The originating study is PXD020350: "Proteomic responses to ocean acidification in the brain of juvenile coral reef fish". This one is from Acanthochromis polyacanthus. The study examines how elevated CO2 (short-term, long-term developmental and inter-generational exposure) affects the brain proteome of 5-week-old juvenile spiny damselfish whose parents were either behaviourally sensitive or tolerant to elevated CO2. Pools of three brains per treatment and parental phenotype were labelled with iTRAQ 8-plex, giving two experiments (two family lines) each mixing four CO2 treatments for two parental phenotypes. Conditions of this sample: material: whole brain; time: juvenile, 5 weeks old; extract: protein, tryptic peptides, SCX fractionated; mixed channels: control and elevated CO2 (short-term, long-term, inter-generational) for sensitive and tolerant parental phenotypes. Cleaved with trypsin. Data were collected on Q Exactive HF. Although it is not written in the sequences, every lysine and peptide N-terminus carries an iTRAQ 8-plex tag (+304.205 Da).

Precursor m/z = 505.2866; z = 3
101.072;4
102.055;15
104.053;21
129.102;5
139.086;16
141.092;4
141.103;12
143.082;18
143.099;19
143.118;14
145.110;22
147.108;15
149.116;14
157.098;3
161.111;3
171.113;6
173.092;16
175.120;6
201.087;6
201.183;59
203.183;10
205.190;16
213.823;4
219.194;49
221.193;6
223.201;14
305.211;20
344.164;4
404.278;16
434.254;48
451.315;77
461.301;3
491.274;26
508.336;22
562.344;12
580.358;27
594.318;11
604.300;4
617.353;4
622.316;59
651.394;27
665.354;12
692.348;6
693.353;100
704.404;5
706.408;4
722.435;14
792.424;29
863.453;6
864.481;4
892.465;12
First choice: EGMAVAAEK
How sure: 0.99
Modifications: only the fixed ones; Precursor mass error: -3.4 ppm; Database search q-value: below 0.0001; Residues the ladder does not order: none
Fragment annotation: immonium E at 102.06, immonium M at 104.05, internal-AA at 143.08, internal-AV-CO at 143.12, internal-AV at 171.11, internal-AE-CO at 173.09, internal-AE at 201.09, tag ion at 305.21, b1 at 434.25, y1 at 451.32, b2 at 491.27, y2-H2O at 562.34, y2 at 580.36, a3 at 594.32, b3-H2O at 604.30, b3 at 622.32, y3 at 651.39, a4 at 665.35, b4 at 693.35, y4 at 722.44, b5 at 792.42, b6 at 863.45